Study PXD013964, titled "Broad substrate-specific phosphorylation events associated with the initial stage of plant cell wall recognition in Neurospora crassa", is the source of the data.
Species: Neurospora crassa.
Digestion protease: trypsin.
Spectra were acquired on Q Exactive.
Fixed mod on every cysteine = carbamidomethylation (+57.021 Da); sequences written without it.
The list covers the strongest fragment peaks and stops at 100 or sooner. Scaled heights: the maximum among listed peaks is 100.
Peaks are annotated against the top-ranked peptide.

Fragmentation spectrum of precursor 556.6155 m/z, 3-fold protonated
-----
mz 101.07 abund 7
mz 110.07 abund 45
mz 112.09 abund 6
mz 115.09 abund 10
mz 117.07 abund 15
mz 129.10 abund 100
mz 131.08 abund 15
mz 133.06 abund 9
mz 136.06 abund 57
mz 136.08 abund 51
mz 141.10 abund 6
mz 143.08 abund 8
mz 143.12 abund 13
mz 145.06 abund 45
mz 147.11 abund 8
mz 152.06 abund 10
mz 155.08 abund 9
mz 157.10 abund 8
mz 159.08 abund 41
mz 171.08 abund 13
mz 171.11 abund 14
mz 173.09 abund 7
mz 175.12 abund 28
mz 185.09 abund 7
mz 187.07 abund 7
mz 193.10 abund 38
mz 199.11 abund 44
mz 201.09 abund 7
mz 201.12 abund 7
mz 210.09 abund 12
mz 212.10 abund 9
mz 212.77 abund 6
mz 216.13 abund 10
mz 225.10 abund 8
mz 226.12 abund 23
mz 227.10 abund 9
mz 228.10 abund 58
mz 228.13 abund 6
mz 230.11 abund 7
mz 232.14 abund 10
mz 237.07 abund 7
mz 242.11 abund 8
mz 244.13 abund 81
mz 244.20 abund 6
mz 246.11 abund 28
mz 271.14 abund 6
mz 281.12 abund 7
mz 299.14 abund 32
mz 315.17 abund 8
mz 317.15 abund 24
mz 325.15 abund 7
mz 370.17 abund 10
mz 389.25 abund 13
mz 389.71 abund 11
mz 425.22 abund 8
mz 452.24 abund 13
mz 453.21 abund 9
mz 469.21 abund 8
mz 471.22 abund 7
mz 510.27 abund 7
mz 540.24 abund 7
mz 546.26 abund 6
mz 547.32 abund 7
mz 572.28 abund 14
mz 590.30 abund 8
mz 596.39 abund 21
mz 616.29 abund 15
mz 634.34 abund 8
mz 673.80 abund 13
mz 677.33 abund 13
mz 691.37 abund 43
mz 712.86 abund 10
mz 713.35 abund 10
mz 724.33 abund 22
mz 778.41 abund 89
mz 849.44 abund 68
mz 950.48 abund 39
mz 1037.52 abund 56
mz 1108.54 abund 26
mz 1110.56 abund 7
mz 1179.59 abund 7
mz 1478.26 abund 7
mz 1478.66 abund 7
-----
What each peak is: 129.10 [y1-H2O]; 778.41 [y8]; 244.13 [b3]; 849.44 [y9]; 228.10 [ASS-H2O internal]; 1037.52 [y11]; 145.06 [b2]; 691.37 [y7]; 950.48 [y10]; 246.11 [ASS internal]; 1108.54 [y12]; 317.15 [ASSA internal]; 226.12 [b3-H2O]; 117.07 [a2]; 389.25 [y3]; 677.33 [y15++]; 389.71 [y8++]; 216.13 [a3]; 712.86 [y16++]; 212.10 [SAA-H2O internal]; 147.11 [y1]; 425.22 [y9++]; 590.30 [y13++]; 634.34 [y6]; 547.32 [y5]; 1179.59 [y13]; 510.27 [y11-H2O++]; 230.11 [SAA internal]; 471.22 [b6-H2O]; 228.13 [GVA internal]
Candidate sequences: {"SGVASSAASTASGSSANKK": 0.90}
Modified residues: none
Molecular formula: C65H114N22O29
Bond coverage: 14 of 18
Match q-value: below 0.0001
Protein: Peroxisomal membrane protein PEX31 (pex31, V5IKX2)
Location: 380-398
Species: Neurospora crassa